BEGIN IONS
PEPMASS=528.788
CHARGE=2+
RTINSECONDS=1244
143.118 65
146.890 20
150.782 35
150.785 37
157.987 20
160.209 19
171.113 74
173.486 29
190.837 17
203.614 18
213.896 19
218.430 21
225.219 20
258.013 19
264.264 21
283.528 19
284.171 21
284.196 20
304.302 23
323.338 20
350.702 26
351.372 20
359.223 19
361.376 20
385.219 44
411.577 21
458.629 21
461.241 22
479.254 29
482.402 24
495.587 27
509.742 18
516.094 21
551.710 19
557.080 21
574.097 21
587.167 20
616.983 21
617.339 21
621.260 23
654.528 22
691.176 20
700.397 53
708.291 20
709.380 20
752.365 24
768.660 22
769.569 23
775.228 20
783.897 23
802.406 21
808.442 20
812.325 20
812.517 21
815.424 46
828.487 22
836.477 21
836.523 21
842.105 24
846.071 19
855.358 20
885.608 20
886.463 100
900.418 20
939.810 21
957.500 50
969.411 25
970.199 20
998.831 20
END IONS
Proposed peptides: {"VAADTTITHK": 0.99}
Modifications: none; Chemical formula: C45H77N13O16; Theoretical neutral mass: 1055.5611 Da; Cleavages seen: 6 of 9; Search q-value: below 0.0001; Protein match: Peptidyl-prolyl cis-trans isomerase (CHLRE_06g284900v5, A8J282); Organism: Chlamydomonas reinhardtii; Measured neutral mass: 1055.561 Da; Stretches of unproven order: T5-I7, H9-K10
Matched peaks:
284.17 → y2
385.22 → y3
700.40 → y6
350.70 → y6 2+
815.42 → y7
886.46 → y8
957.50 → y9
479.25 → y9 2+
171.11 → b2
143.12 → a2

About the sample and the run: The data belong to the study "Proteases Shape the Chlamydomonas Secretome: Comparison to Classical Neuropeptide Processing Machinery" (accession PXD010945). The biological material was derived from Chlamydomonas reinhardtii. The sample: material: soluble secretome of mating gametes; extract: SDS-PAGE gel slice, tryptic digest. Cleavage enzyme: trypsin. Recorded on Orbitrap Fusion.